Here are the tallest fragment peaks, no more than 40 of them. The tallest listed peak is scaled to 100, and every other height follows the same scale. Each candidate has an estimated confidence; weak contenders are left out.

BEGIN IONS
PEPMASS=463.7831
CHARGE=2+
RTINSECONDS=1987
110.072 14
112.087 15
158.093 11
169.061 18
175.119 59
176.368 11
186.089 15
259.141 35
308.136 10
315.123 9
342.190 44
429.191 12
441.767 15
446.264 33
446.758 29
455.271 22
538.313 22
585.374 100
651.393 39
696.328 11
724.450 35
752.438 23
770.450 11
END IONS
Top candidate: GQRPVITR
Estimated confidence: confident, 99%
Molecular formula: C39H71N15O11
Calculated monoisotopic mass: 925.5457 Da
Precursor error: +6.4 ppm
Explained intensity: 74%
Cleavages seen: 5 of 7
Protein match: Large ribosomal subunit protein uL5 (rplE, A0A1M6G908)
Protein positions: 62-69
Measured neutral mass: 925.552 Da
Peptide ends: one end was not made by the enzyme
What each peak is: Imm-R-NH3 (112.087), a2+ (158.093), b2-NH3+ (169.061), y1+ (175.119), b2+ (186.089), y2-NH3+ (259.141), b3+ (342.190), parent-NH3++ (455.271), b5+ (538.313), y5+ (585.374), b6+ (651.393), y6-NH3+ (724.450), b7+ (752.438)

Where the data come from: The sample was sourced from Desulfofundulus sp. TPOSR. Conditions of this sample: strain: TPOSR (DSM 110707); genome: GCF_011393055.1; material: cells; treatment: lactate (20 mM) as electron donor; time: mid-exponential phase. Digestion: trypsin. Which instrument and fragmentation? Orbitrap Exploris 480 and HCD.